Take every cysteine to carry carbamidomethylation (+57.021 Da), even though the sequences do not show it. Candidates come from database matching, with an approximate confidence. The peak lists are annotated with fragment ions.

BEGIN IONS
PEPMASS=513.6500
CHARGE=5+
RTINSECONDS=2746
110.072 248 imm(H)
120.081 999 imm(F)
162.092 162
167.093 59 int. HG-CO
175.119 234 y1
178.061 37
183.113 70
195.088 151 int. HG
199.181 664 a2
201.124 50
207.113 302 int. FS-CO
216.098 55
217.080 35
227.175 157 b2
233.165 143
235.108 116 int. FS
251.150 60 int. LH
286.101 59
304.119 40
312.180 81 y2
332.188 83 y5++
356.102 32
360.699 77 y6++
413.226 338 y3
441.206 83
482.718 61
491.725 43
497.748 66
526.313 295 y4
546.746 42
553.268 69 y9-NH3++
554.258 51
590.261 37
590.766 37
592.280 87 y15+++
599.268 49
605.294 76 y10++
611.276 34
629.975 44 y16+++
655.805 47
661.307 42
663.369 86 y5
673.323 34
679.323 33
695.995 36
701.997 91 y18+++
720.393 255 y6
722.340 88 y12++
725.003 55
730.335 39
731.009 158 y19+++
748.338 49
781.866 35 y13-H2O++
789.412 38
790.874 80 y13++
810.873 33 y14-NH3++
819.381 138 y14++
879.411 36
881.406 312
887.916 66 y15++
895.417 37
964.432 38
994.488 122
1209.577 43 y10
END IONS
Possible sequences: {"LLFSSELHGHSFSQ[Deamidated]LCGHITHR": "probable, 90%"}
Modifications: deamidation on Q14
Formula: C113H170N34O33S
Theoretical neutral mass: 2563.2390 Da
Intensity explained: 71%
Observed mass: 2563.214 Da

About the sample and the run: The sample is from Homo sapiens. The experiment used HCD for fragmentation.